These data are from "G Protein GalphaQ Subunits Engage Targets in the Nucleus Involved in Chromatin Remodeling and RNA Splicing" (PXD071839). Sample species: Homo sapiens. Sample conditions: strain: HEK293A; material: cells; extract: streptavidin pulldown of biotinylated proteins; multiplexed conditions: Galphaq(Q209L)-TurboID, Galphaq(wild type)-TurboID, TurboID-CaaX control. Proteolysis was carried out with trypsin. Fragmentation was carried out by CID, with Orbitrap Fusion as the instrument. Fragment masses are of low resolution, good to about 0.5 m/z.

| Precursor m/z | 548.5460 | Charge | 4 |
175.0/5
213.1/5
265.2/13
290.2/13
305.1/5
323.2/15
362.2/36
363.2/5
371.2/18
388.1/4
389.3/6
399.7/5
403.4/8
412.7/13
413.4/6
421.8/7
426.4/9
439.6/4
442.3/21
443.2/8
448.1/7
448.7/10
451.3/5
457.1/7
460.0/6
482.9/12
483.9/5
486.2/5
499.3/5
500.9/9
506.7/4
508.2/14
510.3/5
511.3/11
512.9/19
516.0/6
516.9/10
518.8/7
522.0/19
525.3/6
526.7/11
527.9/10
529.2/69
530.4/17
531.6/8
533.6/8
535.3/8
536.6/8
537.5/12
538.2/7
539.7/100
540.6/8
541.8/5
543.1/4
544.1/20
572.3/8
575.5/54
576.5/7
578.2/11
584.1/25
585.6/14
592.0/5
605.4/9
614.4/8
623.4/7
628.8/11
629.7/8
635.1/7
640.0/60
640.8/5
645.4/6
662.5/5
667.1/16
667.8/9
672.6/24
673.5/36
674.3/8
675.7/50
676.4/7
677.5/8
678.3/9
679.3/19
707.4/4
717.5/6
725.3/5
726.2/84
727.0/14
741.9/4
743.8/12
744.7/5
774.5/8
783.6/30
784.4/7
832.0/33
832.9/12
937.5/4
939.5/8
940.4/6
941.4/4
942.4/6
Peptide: [TMTpro]-HSPDTAEGQLK[TMTpro]EDR
Confidence in the match: very high, 99%
Molecular formula: C80[13C]14H153N23[15N]4O32
Mass error: +1.0 ppm
Bonds covered: 11 of 13
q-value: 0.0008
Protein match: Rapamycin-insensitive companion of mTOR (RICTOR, Q6R327)
Organism: Homo sapiens
Measured neutral mass: 2190.155 Da
Residues whose order the peaks leave open: G8-Q9, K11-E12
Fragment annotation:
175.0  y1
265.2  b2^2
290.2  y2
371.2  b4^2
426.4  y4^2
442.3  b1
443.2  b1 13C
482.9  y5^2
511.3  b2-H2O
512.9  b7-H2O^2
522.0  b7^2
529.2  b2
530.4  b2 13C
544.1  p-H2O^4
575.5  y7^2
605.4  b9-H2O^2
614.4  b9^2
640.0  y8^2
675.7  y9^2
726.2  y10^2
783.6  y11^2
832.0  y12^2